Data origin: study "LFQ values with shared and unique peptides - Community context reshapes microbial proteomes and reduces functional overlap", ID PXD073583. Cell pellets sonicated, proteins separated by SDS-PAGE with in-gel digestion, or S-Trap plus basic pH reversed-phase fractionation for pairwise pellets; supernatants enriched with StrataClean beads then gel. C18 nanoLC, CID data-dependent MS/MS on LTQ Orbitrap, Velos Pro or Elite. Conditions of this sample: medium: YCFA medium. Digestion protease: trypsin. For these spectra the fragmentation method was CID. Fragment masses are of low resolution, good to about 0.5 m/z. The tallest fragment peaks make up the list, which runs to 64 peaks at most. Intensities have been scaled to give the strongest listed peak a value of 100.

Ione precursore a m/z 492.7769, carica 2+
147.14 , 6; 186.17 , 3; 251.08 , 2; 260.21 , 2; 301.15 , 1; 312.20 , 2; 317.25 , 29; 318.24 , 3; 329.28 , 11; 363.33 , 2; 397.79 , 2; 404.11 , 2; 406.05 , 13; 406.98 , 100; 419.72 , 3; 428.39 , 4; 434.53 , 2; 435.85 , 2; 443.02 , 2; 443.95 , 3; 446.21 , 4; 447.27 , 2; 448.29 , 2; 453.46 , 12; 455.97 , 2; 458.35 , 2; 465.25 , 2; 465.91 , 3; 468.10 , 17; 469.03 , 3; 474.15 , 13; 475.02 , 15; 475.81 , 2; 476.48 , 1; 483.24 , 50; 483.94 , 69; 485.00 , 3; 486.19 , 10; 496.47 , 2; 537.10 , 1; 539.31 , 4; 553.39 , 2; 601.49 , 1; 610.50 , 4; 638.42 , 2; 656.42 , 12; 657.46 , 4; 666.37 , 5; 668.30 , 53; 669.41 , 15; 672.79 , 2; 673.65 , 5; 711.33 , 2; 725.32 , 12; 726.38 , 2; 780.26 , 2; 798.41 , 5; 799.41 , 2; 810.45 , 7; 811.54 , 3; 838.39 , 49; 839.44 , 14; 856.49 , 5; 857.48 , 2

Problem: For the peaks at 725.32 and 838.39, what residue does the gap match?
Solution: That is a gap of 113.07, so it matches leucine or isoleucine (L/I) (residue mass 113.08).

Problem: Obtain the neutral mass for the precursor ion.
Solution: The m/z less the proton mass (1.00728), all multiplied by 2, is 983.539 Da.

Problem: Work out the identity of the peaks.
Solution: 147.14 -> y1 +K; 260.21 -> y2 +L; 317.25 -> y3 +G; 446.21 -> y4 +E; 656.42 -> y6 +PL; 406.98 -> y7^2+ +R; 329.28 -> b3 +GDR; 539.31 -> b5 +PL; 668.30 -> b6 +E; 725.32 -> b7 +G; 838.39 -> b8 +L; 428.39 -> y4-H2O; 638.42 -> y6-H2O; 312.20 -> b3-NH3; 810.45 -> a8; 483.94 -> p-H2O^2+; 657.46 -> y6 M+1; 669.41 -> b6 M+1; 726.38 -> b7 M+1; 839.44 -> b8 M+1

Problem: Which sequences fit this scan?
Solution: GDRPLEGLK
Certainty: 0.99